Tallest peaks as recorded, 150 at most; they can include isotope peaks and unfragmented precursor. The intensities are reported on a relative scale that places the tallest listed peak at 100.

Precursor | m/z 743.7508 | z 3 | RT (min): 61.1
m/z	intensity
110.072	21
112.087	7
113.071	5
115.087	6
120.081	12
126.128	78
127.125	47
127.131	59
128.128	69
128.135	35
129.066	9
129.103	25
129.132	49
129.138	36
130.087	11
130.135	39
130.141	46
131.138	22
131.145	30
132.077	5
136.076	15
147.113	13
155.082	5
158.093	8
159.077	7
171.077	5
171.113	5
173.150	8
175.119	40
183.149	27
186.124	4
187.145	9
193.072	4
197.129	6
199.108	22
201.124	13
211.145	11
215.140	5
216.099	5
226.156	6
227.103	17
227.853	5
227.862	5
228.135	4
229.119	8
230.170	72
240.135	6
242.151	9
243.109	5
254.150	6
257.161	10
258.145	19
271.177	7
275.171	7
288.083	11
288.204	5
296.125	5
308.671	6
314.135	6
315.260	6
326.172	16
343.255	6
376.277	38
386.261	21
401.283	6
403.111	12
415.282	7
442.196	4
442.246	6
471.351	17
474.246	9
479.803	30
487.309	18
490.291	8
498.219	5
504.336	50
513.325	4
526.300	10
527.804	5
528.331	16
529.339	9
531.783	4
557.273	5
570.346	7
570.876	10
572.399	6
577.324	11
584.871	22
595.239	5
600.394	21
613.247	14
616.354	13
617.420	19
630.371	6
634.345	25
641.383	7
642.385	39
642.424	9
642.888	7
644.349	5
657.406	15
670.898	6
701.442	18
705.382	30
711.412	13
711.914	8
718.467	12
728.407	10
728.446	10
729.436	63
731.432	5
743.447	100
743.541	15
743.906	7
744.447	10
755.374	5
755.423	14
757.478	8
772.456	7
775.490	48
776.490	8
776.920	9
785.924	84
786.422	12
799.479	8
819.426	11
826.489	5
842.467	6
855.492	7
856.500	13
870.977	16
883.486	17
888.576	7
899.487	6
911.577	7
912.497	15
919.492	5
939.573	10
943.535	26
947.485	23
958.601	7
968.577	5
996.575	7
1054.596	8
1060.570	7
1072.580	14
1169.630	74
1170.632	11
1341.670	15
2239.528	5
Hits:
1. IK[TMT6plex]EEPLDGDDIGTLQK[TMT6plex] (very strong, 99%)
Mods: a TMT 6/10/11-plex tag on K2 and a TMT 6/10/11-plex tag on K16; Formula: C92[13C]8H167N21[15N]2O33; Mass error: -0.0 ppm; Matched intensity: 43%; Cleavages seen: 12 of 15; Precursor neutral mass: 2228.231 Da
Interpreted peaks: 126.13 (reporter ion) | 127.13 (reporter ion) | 127.13 (reporter ion) | 128.13 (reporter ion) | 128.14 (reporter ion) | 129.13 (reporter ion) | 129.14 (reporter ion) | 130.14 (reporter ion) | 130.14 (reporter ion) | 131.14 (reporter ion) | 131.15 (reporter ion) | 230.17 (cleaved tag) | 288.08 (int DGD) | 326.17 (int PLD) | 376.28 (y1) | 403.11 (int DGDD) | 471.35 (b2) | 487.31 (y2-NH3) | 498.22 (int PLDGD) | 504.34 (y2) | 527.80 (b7^2) | 572.40 (a3) | 600.39 (b3) | 613.25 (int PLDGDD) | 616.35 (int K[TMT6plex]EE) | 617.42 (y3) | 701.44 (y4-NH3) | 718.47 (y4) | 729.44 (b4) | 757.48 (y5-H2O) | 775.49 (y5) | 776.49 (y5 iso1) | 826.49 (b5) | 888.58 (y6) | 911.58 (a6) | 939.57 (b6) | 1054.60 (b7) | 1341.67 (b10)

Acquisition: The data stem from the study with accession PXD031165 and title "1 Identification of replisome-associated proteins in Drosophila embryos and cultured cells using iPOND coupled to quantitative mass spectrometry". The sample analysed here came from Drosophila melanogaster. Sample details: extract: iPOND streptavidin pull-down of EdU-labelled nascent chromatin; multiplexed conditions: EdU pulse and thymidine chase replicates. The protease used was trypsin. Fragmentation: HCD.